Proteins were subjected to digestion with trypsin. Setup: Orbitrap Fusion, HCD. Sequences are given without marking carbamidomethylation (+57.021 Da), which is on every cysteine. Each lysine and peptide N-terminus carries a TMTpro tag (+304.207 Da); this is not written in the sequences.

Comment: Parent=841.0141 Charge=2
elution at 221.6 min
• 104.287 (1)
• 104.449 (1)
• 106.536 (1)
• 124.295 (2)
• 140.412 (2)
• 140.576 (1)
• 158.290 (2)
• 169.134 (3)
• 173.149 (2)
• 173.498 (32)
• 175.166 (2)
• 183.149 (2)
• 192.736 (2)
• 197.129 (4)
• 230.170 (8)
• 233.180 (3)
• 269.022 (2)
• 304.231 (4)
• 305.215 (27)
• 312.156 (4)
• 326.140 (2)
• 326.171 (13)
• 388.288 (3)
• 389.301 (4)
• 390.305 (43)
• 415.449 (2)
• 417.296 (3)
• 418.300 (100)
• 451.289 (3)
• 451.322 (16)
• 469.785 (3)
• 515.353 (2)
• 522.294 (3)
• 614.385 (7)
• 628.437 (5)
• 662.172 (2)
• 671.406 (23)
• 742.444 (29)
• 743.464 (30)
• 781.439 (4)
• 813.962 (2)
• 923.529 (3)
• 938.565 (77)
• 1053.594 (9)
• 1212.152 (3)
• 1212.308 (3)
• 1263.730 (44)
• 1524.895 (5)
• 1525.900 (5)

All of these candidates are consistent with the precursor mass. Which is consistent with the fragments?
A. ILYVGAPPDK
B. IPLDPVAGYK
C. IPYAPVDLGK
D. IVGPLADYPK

(B)
b and y ions matched in the spectrum: 3 for A, 12 for B, 4 for C and 3 for D.

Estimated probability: 99%
Fragment ions: 418.300 [b1], 938.565 [y6], 1263.730 [y9], 390.305 [a1], 743.464 [b4], 742.444 [y4], 305.215 [intact tag], 671.406 [y3], 451.322 [y1], 326.171 [int(PLD)], 1053.594 [y7], 614.385 [y2], 628.437 [b3], 197.129 [int(PV)], 312.156 [int(DPV)], 469.785 [y6 2+], 522.294 [int(PLDPV)], 169.134 [int(PV-CO)], 515.353 [b2]